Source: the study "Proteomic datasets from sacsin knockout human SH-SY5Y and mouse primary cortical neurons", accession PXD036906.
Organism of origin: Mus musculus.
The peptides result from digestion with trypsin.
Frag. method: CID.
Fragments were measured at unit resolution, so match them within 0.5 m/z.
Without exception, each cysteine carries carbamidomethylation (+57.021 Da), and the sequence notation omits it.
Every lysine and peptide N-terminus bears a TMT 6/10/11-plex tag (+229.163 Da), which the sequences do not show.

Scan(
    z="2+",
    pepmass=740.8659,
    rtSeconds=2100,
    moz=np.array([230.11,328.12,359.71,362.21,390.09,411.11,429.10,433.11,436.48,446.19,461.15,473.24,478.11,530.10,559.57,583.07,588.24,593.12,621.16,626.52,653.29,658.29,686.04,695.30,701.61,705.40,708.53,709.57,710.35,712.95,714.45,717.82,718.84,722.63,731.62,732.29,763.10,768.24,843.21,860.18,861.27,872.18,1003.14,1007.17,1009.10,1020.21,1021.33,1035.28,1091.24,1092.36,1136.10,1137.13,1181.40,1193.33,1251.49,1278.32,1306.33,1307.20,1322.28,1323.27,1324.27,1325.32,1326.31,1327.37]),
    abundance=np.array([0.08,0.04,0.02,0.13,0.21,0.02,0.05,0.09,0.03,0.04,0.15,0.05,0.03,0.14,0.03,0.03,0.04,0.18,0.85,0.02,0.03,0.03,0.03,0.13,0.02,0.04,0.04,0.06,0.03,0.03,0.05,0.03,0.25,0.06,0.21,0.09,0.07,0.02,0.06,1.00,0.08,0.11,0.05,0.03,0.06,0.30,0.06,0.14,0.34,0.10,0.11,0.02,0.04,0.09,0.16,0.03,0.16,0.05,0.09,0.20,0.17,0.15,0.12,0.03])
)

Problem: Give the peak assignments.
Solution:
446.19: y4
763.10: y7 +PGY
860.18: y8 +P
1020.21: y9 +C
1091.24: y10 +A
390.09: b1 +C
461.15: b2 +A
621.16: b3 +C
872.18: b6 +PPG
1035.28: b7 +Y
1136.10: b8 +T
1193.33: b9 +G
1306.33: b10 +I
328.12: y3-NH3
429.10: y4-NH3
843.21: y8-NH3
362.21: a1
433.11: a2
593.12: a3
1007.17: a7
731.62: p-H2O++
861.27: y8 isotope
1021.33: y9 isotope
1092.36: y10 isotope
1137.13: b8 isotope
1307.20: b10 isotope

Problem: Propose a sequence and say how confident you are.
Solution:
1) CACPPGYTGIR | 99%